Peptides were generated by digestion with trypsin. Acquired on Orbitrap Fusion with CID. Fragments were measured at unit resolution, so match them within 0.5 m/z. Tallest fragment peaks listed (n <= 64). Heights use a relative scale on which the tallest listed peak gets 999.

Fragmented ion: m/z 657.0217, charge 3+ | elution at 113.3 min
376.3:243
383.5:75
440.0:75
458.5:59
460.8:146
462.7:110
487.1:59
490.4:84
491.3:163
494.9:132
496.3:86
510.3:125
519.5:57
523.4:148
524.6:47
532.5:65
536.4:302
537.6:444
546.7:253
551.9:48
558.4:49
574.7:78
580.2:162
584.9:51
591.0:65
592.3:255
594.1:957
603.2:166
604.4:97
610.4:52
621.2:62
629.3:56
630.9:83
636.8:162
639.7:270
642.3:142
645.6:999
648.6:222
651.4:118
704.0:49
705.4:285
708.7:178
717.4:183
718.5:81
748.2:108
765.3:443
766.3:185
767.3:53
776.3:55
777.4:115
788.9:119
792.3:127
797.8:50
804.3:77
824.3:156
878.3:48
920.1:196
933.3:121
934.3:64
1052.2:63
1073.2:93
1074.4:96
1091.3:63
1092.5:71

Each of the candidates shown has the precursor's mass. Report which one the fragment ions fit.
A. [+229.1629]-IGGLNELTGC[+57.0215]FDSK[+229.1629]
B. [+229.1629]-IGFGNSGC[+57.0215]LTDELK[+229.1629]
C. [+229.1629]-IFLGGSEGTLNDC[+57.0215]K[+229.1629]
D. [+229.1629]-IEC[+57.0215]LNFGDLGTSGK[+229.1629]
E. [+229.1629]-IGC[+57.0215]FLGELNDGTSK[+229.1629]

C; [+229.1629]-IFLGGSEGTLNDC[+57.0215]K[+229.1629]. The number of matched b and y ions is 1 for A, 3 for B, 13 for C, 2 for D and 5 for E.

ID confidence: secure
Annotated peaks: 376.3 (y1), 440.0 (y5++), 490.4 (b2 or y6++), 496.3 (b8++), 536.4 (y2), 537.6 (b9-H2O++), 546.7 (b9++), 594.1 (b10-H2O++), 603.2 (b10++ or b3), 651.4 (y3), 717.4 (b5 or b12++), 765.3 (y4), 766.3 (y4 iso1), 804.3 (b6), 878.3 (y5), 933.3 (b7), 934.3 (b7 iso1)